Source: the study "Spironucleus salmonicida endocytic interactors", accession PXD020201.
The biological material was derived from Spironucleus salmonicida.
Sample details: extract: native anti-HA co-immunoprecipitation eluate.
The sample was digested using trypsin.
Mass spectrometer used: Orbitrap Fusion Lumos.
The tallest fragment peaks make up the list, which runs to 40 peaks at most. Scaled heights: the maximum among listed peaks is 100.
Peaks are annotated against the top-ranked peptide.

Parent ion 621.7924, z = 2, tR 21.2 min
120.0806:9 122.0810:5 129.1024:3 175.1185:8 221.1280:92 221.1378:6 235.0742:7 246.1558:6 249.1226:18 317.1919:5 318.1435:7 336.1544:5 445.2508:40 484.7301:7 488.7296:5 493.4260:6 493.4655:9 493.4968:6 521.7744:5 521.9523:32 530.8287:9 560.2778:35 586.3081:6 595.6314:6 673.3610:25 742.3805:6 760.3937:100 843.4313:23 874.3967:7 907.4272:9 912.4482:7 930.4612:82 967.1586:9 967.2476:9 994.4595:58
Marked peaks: 120.0806 is Imm-F, 175.1185 is y1, 221.1280 is a2, 235.0742 is int(SM[+15.9949]), 246.1558 is y2, 249.1226 is b2, 317.1919 is y3, 318.1435 is b3-18, 336.1544 is b3, 445.2508 is y4, 488.7296 is y9-18(2+), 560.2778 is y5, 673.3610 is y6, 742.3805 is y7-18, 760.3937 is y7, 843.4313 is y8-64, 907.4272 is y8, 930.4612 is y9-64, 994.4595 is y9
Peptide: TFSM[+15.9949]SLDQAAR
Est. probability: 99%
Modifications: oxidation on M4; Calculated mass: 1241.5710 Da; Mass error: -0.6 ppm; Explained intensity: 80%; Bond coverage: 9 of 10